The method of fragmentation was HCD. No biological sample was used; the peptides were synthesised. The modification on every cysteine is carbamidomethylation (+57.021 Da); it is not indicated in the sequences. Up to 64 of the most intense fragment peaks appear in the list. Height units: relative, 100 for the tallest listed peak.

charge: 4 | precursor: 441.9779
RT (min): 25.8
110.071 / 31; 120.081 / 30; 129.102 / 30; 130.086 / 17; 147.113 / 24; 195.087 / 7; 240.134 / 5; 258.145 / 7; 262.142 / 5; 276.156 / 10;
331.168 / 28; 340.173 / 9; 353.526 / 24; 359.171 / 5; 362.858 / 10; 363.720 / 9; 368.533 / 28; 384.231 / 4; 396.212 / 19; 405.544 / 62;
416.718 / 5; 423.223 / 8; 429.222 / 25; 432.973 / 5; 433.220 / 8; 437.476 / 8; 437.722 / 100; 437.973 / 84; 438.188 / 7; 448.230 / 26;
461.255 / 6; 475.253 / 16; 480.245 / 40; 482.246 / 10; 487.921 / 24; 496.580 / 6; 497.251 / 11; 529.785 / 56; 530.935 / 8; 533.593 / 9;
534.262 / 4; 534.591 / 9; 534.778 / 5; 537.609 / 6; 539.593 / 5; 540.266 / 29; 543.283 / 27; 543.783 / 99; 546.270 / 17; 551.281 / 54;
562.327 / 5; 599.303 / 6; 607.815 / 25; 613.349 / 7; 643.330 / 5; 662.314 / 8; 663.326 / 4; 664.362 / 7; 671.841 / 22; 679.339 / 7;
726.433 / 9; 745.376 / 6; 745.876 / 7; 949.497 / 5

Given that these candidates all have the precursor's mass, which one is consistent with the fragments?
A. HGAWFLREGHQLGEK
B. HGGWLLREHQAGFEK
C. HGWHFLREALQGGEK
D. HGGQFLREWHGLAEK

Option B: HGGWLLREHQAGFEK.

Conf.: secure, 99%
Annotation:
437.722	prec-NH3++++
543.783	b9++
437.973	prec-NH3++++ isotope
405.544	b10+++
480.245	y4
110.071	immonium H
120.081	immonium F
129.102	y1-H2O
540.266	b14+++
331.168	y6-H2O++
543.283	y14+++
448.230	b12+++
607.815	b10++
429.222	b11+++
147.113	y1
671.841	b12++
130.086	y1-NH3
475.253	b8++
497.251	b13+++
362.858	b9+++
276.156	y2
340.173	y6++
423.223	y3
437.476	prec-H2O++++
662.314	y6-NH3
195.087	b2
664.362	b6
679.339	y6
258.145	y2-H2O
438.188	b4
745.876	b13++ isotope
745.376	b13++
599.303	b10-NH3++
643.330	b11++
949.497	b8
534.778	b9-H2O++
663.326	b12-NH3++